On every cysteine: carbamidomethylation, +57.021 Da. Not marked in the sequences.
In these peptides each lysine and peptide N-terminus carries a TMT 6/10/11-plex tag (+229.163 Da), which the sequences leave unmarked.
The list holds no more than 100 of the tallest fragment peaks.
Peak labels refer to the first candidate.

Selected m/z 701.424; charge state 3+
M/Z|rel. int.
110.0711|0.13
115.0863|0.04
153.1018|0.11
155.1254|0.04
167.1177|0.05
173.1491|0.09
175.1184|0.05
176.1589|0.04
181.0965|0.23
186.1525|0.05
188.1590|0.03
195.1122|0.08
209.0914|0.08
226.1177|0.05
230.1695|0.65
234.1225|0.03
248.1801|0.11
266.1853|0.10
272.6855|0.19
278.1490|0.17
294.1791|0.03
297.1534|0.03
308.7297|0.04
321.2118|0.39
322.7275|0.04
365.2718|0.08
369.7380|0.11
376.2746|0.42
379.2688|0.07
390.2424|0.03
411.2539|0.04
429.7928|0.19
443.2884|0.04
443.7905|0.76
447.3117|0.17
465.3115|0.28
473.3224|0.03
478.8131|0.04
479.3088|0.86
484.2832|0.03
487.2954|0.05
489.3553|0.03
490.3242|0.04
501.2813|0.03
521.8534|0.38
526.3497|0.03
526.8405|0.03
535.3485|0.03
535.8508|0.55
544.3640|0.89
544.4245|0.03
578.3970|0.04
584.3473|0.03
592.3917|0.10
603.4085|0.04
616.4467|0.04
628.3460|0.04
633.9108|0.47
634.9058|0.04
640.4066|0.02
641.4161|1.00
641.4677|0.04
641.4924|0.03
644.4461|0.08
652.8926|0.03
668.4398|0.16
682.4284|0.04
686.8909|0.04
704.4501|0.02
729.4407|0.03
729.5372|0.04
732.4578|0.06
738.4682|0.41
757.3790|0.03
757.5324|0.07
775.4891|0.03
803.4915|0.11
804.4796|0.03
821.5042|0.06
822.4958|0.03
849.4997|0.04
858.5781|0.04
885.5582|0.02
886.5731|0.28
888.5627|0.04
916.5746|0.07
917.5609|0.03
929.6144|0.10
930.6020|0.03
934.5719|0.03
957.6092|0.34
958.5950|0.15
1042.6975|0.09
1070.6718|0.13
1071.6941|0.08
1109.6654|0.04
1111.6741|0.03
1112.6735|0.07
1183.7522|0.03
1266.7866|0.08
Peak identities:
  376.2746 y1
  447.3117 y2
  544.3640 y3
  272.6855 y3++
  641.4161 y4
  321.2118 y4++
  738.4682 y5
  369.7380 y5++
  644.4461 b2
  322.7275 b2++
  757.5324 b3
  379.2688 b3++
  886.5731 b4
  443.7905 b4++
  957.6092 b5
  479.3088 b5++
  535.8508 b6++
  592.3917 b7++
  526.3497 y3-H2O
  821.5042 y6-H3PO4
  411.2539 y6-H3PO4++
  526.8405 b6-H2O++
  633.9108 b8-H3PO4++
  616.4467 a2
  729.5372 a3
  858.5781 a4
  929.6144 a5
  167.1177 internal PP-CO
  195.1122 internal PP
  230.1695 tag ion
Plausible peptides:
- GKLEAIIT(ph)PPPAK [high]
PTMs: phosphorylation on T8; Elemental formula: C86[13C]12H168N18[15N]3O26P; Calculated mass: 2101.2521 Da; Intensity explained: 64%; Backbone bonds with an ion: 11 of 12; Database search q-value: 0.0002; From protein: Core histone macro-H2A.1 (MACROH2A1, O75367); Location: 122-134; Species: Homo sapiens; Measured neutral mass: 2101.250 Da; Order not shown by the fragments: G1-K2

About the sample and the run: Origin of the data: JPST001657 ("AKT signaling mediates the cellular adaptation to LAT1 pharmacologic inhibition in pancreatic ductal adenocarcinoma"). Origin (species): Homo sapiens. Proteins were subjected to digestion with trypsin. Acquisition was done on Q Exactive.